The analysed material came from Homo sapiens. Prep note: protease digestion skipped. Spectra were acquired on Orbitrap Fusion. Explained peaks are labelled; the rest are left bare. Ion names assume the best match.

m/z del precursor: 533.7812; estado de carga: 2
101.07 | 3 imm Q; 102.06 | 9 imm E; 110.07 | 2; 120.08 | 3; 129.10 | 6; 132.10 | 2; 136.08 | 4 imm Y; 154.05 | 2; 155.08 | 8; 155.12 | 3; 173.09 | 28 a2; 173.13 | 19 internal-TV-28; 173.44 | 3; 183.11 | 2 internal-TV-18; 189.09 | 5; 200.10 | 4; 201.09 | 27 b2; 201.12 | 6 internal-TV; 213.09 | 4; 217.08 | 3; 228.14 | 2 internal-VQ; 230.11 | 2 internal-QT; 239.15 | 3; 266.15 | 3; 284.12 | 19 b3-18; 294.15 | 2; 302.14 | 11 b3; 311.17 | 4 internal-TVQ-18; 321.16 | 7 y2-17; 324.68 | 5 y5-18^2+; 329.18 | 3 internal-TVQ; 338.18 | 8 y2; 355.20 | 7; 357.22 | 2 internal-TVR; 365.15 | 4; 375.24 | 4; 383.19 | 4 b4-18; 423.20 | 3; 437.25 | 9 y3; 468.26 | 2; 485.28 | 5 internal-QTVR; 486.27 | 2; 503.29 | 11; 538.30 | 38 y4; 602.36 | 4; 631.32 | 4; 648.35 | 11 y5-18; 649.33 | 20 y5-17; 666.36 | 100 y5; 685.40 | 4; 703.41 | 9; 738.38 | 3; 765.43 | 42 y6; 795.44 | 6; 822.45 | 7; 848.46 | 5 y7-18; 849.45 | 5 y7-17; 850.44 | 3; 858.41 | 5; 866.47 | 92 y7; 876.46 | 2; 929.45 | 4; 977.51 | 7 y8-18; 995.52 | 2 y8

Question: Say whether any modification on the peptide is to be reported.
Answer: No, there is none to report.

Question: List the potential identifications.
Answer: AETVQTVRY
Estimated probability: 99%
Other contenders: none

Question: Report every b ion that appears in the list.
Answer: b2 and b3.